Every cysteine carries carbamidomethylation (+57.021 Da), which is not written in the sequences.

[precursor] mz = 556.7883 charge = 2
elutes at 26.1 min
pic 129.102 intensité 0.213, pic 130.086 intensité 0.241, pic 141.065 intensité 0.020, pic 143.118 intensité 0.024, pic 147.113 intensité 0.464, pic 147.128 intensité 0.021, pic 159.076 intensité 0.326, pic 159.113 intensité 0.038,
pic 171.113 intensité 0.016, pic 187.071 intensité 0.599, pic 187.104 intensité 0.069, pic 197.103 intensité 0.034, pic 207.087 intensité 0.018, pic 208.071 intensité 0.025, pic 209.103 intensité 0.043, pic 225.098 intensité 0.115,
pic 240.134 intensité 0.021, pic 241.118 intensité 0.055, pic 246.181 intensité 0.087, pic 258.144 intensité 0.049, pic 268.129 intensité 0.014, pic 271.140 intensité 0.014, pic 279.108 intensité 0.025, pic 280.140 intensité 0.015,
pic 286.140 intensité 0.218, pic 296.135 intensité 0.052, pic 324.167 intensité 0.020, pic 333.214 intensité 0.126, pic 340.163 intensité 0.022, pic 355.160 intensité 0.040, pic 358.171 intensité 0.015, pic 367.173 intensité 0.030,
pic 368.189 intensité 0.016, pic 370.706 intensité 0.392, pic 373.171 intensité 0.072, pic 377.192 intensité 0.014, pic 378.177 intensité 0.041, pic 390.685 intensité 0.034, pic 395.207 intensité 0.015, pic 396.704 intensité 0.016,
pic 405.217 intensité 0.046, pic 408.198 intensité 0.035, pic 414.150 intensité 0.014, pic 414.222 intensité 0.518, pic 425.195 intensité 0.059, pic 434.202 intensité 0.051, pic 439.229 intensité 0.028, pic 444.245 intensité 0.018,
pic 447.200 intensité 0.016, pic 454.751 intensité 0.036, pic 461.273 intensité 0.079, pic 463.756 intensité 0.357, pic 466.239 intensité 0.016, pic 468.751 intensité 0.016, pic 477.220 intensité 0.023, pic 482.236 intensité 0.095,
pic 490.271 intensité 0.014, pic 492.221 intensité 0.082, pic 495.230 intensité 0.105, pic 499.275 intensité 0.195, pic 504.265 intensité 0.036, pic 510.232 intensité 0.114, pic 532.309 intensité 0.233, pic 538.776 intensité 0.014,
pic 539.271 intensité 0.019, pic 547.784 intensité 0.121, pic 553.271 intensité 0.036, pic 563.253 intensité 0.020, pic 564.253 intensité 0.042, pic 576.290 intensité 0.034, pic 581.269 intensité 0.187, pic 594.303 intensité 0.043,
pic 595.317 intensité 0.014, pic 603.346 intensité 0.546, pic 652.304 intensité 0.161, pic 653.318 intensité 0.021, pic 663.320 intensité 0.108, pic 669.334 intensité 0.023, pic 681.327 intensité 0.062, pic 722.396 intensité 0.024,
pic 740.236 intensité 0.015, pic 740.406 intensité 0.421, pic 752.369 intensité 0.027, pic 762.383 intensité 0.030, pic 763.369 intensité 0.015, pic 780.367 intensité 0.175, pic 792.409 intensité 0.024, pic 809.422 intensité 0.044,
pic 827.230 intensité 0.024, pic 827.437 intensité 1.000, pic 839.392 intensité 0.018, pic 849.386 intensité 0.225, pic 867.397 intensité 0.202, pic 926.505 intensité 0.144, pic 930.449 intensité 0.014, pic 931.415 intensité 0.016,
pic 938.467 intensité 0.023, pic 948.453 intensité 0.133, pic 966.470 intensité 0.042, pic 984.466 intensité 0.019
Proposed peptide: DAVSHAAQSVK (0.99)
Modified residues: none | Molecular formula: C46H77N15O17 | Precursor error: -0.1 ppm | Intensity explained: 88% | Protein: LEA9 (RvY_18030-1, A0A1D1W4A6) | Protein's organism: Ramazzottius varieornatus | Observed mass: 1111.562 Da
Identified fragments:
y1-H2O	129.10
y1-NH3	130.09
int AV-CO	143.12
y1	147.11
a2	159.08
int AV	171.11
b2	187.07
int SH-CO	197.10
int SH-H2O	207.09
int HA	209.10
int SH	225.10
y2	246.18
a3	258.14
b3-H2O	268.13
int AAQ	271.14
int HAA	280.14
b3	286.14
int SHA	296.14
int VSH	324.17
y3	333.21
b4-H2O	355.16
int AAQS	358.17
int SHAA	367.17
y7++	370.71
b4	373.17
b8++	390.69
y8-H2O++	405.22
int HAAQ	408.20
y8++	414.22
b9-H2O++	425.20
b9++	434.20
y4-NH3	444.25
y9-H2O++	454.75
y4	461.27
y9++	463.76
a5	482.24
y10-H2O++	490.27
b5-H2O	492.22
y10++	499.28
b5	510.23
y5	532.31
precursor-H2O++	547.78
a6	553.27
b6-H2O	563.25
b6	581.27
y6	603.35
b7	652.30
y7-H2O	722.40
y7	740.41
a8	752.37
b8	780.37
y8-H2O	809.42
y8	827.44
b9-H2O	849.39
b9	867.40
y9	926.51
a10	938.47
b10-H2O	948.45
b10	966.47

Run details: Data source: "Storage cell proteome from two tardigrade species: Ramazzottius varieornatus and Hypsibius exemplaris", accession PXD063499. Species listed for the study: Ramazzottius varieornatus and Hypsibius exemplaris. Recorded for this sample: material: storage cells; treatment: starved 48 h. Cleavage enzyme: trypsin. Data were collected with HCD fragmentation on Orbitrap Exploris 480.